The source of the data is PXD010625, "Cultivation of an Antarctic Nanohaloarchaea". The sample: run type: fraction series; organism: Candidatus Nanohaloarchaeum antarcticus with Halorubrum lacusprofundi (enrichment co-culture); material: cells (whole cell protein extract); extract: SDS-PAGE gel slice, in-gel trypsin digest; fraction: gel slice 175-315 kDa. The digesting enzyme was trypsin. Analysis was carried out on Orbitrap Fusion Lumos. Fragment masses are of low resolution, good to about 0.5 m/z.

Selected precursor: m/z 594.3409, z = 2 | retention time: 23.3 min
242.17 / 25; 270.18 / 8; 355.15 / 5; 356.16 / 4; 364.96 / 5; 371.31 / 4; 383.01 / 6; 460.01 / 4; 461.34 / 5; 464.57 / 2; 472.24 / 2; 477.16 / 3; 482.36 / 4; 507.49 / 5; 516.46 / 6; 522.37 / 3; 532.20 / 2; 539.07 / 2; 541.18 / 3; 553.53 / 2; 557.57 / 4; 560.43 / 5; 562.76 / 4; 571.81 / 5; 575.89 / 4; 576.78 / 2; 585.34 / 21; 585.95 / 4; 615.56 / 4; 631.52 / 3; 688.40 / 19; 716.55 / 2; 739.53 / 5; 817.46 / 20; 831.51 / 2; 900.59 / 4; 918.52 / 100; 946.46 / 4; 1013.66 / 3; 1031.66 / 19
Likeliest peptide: (cam)-VLTEGAVTGKR
Reliability: leaning, 80%
Close rivals: none close
Precursor neutral mass: 1186.667 Da
Fragment annotation:
* 461.34 = y4
* 560.43 = y5
* 631.52 = y6
* 688.40 = y7
* 817.46 = y8
* 918.52 = y9
* 1031.66 = y10
* 516.46 = y10 2+
* 270.18 = b2
* 371.31 = b3
* 900.59 = y9-H2O
* 482.36 = b4-H2O
* 242.17 = a2
* 472.24 = a4
* 585.34 = parent-H2O 2+